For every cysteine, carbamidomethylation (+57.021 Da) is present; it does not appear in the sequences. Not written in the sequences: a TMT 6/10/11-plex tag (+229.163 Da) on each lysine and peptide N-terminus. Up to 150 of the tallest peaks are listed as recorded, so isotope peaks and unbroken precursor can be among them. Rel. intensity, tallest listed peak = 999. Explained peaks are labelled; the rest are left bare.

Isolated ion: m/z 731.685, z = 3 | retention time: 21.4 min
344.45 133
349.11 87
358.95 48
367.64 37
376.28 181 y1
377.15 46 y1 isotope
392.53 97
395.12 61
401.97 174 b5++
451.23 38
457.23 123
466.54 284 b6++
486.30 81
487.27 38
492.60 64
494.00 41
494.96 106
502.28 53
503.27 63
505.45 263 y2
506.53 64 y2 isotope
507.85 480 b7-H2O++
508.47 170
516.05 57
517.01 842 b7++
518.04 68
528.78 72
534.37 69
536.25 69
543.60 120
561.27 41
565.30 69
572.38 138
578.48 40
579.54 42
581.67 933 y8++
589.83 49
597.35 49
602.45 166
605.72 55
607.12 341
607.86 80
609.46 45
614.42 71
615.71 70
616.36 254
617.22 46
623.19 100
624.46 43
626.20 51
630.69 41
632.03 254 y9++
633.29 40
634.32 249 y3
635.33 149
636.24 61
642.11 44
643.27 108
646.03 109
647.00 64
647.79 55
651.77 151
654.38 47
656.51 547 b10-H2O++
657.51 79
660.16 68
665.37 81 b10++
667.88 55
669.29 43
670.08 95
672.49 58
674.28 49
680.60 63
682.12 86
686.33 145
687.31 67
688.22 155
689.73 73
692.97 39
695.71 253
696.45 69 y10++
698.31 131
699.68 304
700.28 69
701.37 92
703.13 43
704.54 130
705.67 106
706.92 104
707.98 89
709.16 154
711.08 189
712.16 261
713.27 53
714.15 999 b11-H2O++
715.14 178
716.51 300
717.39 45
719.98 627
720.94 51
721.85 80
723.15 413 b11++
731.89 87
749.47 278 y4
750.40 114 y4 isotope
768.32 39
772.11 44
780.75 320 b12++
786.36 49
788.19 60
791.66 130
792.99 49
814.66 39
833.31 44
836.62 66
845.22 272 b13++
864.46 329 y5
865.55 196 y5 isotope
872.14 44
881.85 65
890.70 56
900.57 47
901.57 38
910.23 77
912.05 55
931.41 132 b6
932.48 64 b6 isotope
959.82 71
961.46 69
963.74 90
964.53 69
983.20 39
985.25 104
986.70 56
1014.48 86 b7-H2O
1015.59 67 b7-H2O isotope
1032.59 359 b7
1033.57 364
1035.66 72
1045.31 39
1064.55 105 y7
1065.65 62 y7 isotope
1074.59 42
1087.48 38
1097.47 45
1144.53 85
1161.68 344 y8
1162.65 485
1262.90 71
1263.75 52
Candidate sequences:
1. CTSHSETPTVDDEEK - 99%
Elemental formula: C84[13C]8H147N21[15N]2O36S
Monoisotopic mass: 2192.0309 Da
Explained intensity: 43%
Backbone bonds with an ion: 9 of 14
Protein's organism: Homo sapiens
Precursor neutral mass: 2192.033 Da

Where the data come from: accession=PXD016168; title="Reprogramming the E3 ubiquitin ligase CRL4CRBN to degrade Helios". The sample under study is from Homo sapiens. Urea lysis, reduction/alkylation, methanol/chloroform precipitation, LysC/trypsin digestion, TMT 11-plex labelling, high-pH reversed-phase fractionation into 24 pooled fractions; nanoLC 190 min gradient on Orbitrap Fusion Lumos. Experimental condition: run type: fraction series; strain: Jurkat; material: cells; health: T-cell acute lymphoblastic leukemia cell line; time: 4 hours; tmt channels: vehicle (DMSO) x3, ALV1 1 µM, ALV2 1 µM; fraction: 13. Peptides were produced with trypsin as the protease. Which instrument and fragmentation? Orbitrap Fusion Lumos and CID. MS2 resolution: low (0.5 m/z tolerance).